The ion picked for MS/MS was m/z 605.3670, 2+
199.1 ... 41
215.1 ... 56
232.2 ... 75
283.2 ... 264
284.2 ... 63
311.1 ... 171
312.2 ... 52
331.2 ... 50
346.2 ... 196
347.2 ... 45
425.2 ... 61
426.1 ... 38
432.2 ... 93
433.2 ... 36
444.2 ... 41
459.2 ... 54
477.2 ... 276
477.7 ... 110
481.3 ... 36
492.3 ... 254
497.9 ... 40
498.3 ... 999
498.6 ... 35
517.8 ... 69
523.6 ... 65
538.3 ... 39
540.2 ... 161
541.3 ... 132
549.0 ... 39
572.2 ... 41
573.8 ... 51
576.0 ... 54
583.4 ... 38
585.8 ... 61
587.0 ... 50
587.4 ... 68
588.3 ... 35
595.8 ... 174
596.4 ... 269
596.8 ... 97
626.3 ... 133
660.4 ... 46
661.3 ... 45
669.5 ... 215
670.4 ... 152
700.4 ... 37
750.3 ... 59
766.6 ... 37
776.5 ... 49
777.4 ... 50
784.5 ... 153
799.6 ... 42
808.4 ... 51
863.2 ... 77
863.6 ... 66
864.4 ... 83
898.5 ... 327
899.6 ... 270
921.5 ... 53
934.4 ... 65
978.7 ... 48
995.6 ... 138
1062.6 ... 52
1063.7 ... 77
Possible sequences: {"ITPVVQQLVGR": "very high"}
Molecular formula: C54H96N16O15 | Monoisotopic mass: 1208.7241 Da | Error: -3.8 ppm | Explained intensity: 33% | Bond coverage: 7 of 10 | From protein: Gamma-butyrobetaine hydroxylase-like N-terminal domain-containing protein (AB1Y20_012948, A0AB34IM76) | Taxon: Prymnesium parvum | Stretches of unproven order: I1-T2, G10-R11
Matched peaks:
  232.2 y2
  331.2 y3
  444.2 y4
  492.3 b5-H2O
  498.3 y9^2
  572.2 y5
  596.4 p-H2O^2
  700.4 y6
  766.6 b7
  898.5 y8
  995.6 y9

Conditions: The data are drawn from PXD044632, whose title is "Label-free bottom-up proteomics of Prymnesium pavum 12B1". Species of origin: Prymnesium parvum. Conditions of this sample: strain: 12B1; material: lyophilized cell pellet; extract: tryptic peptides (urea/SDS lysate). Enzyme: trypsin. Spectra from Orbitrap Fusion, fragmentation method CID. Low-resolution MS/MS; allow 0.5 m/z on fragment masses.